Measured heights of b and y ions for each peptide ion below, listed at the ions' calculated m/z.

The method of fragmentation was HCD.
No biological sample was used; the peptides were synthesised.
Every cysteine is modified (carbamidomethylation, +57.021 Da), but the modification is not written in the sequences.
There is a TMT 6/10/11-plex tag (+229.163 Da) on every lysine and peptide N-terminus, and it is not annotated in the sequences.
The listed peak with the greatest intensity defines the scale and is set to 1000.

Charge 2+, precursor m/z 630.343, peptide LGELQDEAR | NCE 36
  175.119,480 [y1]
  246.156,1000 [y2]
  343.254,300 [b1]
  375.199,860 [y3]
  400.276,100 [b2]
  490.226,70 [y4]
  529.318,580 [b3]
  618.284,60 [y5]
  642.402,360 [b4]
  731.368,260 [y6]
  770.461,240 [b5]
  860.411,60 [y7]
  885.488,920 [b6]
  917.432,530 [y8]
  1014.531,490 [b7]
  1085.568,200 [b8]

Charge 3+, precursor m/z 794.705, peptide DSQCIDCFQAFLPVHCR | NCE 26
  175.119,440 [y1]
  334.668,260 [y5(2+)]
  335.150,60 [y2]
  345.197,20 [b1]
  391.211,70 [y6(2+)]
  464.745,40 [y7(2+)]
  472.209,130 [y3]
  500.263,40 [y8(2+)]
  560.288,110 [b3]
  564.293,40 [y9(2+)]
  571.277,30 [y4]
  668.330,1000 [y5]
  717.842,30 [y11(2+)]
  720.318,240 [b4]
  781.414,330 [y6]
  833.402,270 [b5]
  928.482,570 [y7]
  948.429,260 [b6]
  999.519,320 [y8]
  1108.460,240 [b7]
  1127.578,150 [y9]
  1255.528,110 [b8]
  1274.646,40 [y10]
  1383.587,30 [b9]
  1454.624,40 [b10]
  1601.693,20 [b11]

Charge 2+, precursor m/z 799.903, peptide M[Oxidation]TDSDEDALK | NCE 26
  376.276,400 [y1]
  377.206,200 [b1]
  560.397,1000 [y3]
  593.280,600 [b3]
  795.339,400 [b5]
  804.466,400 [y5]
  1006.525,600 [y7]
  1039.409,600 [b7]
  1222.600,400 [y9]

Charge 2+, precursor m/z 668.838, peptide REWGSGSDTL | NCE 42
  132.102,110 [y1]
  233.150,160 [y2]
  386.271,100 [b1]
  423.227,50 [b5(2+)]
  451.738,90 [b6(2+)]
  495.254,110 [b7(2+)]
  515.314,60 [b2]
  552.767,1000 [b8(2+)]
  603.291,90 [b9(2+)]
  701.393,30 [b3]
  758.415,20 [b4]
  902.468,60 [b6]
  989.500,30 [b7]
  1104.527,150 [b8]

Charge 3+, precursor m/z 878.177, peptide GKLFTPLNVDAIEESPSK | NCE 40
  280.684,90 [y3(2+)]
  287.192,30 [b1]
  322.728,60 [b2(2+)]
  324.200,20 [y4(2+)]
  376.276,420 [y1]
  379.270,160 [b3(2+)]
  452.805,450 [b4(2+)]
  463.308,220 [y2]
  503.328,890 [b5(2+)]
  551.855,60 [b6(2+)]
  560.361,1000 [y3]
  608.397,430 [b7(2+)]
  644.450,160 [b2]
  647.393,560 [y4]
  665.418,890 [b8(2+)]
  714.953,170 [b9(2+)]
  757.534,150 [b3]
  772.466,960 [b10(2+)]
  776.435,280 [y5]
  807.985,190 [b11(2+)]
  864.527,10 [b12(2+)]
  904.602,250 [b4]
  905.478,320 [y6]
  929.048,10 [b13(2+)]
  1005.650,300 [b5]
  1018.562,110 [y7]
  1089.599,100 [y8]
  1204.626,90 [y9]
  1215.786,50 [b7]
  1303.694,20 [y10]
  1329.829,60 [b8]
  1417.737,10 [y11]
  1543.925,40 [b10]
  1614.962,10 [b11]

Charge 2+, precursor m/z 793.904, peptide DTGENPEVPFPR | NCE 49
  175.119,596 [y1]
  272.172,596 [y2]
  345.197,979 [b1]
  419.240,85 [y3]
  446.245,298 [b2]
  503.266,426 [b3]
  516.293,362 [y4]
  615.361,234 [y5]
  632.309,766 [b4]
  746.352,1000 [b5]
  841.457,64 [y7]
  843.405,64 [b6]
  972.447,128 [b7]
  1242.611,21 [y11]